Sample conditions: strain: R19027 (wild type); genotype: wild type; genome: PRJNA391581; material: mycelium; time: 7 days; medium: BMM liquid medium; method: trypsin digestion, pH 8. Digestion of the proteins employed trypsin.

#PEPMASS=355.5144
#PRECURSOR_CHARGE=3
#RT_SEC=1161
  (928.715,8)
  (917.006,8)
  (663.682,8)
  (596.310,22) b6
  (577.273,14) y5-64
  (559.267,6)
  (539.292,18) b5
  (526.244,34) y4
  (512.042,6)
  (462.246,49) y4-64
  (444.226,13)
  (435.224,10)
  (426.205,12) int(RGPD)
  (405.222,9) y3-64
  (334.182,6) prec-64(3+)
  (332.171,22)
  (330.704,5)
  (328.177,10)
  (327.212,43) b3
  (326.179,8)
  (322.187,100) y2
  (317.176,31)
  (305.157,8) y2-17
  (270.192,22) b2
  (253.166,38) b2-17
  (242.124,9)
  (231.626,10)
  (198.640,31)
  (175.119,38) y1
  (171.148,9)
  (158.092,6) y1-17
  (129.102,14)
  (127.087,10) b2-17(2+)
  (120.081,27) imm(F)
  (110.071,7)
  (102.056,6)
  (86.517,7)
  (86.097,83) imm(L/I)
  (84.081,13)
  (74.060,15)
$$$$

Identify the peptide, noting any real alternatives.
LRGPDGM[Oxidation]FR - 99%